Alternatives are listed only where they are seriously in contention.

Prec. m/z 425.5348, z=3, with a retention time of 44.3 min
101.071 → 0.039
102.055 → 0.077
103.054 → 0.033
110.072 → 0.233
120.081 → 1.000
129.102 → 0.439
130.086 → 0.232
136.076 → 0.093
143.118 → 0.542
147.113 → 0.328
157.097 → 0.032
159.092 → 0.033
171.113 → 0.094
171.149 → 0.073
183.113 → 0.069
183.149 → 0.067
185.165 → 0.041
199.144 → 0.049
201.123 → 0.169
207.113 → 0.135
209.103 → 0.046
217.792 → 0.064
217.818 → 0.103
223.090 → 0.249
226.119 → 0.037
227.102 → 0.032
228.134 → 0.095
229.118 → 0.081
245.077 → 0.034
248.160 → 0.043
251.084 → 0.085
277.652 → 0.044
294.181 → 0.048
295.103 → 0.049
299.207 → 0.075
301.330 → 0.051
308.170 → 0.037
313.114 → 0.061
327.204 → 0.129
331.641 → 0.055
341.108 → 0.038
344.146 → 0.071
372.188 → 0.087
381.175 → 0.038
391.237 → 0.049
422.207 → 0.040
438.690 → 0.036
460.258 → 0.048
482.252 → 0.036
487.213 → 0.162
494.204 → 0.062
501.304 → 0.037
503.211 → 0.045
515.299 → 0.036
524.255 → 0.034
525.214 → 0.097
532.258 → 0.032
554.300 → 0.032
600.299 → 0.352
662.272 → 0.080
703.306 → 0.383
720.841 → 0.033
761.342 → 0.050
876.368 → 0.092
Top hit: GIVEDVHCGSMK - confident
Modified residues: none | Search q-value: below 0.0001 | From protein: SWI/SNF-related matrix-associated actin-dependent regulator of chromatin subfamily A member 2 (Smarca2, Q6DIC0) | Residues: 84-95 | Taxon: Mus musculus | Measured neutral mass: 1273.583 Da | Residues whose order the peaks leave open: G1-I2, G9-M11
Fragment matches: y1 at 147.113; y4 at 422.207; y5 at 525.214; y6 at 662.272; y6 2+ at 331.641; y7 at 761.342; y7 2+ at 381.175; y8 at 876.368; y8 2+ at 438.690; y9 2+ at 503.211; b2 at 171.113; y1-H2O at 129.102; y1-NH3 at 130.086; y9-H2O 2+ at 494.204; a2 at 143.118; int. VED at 344.146; E immonium at 102.055; H immonium at 110.072

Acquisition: In terms of species, the sample is from Mus musculus. Experimental condition: strain: C57BL/10J; extract: SDS lysate, MED FASP LysC and trypsin digest. The proteins had been digested by trypsin. Instrument: Q Exactive HF, HCD.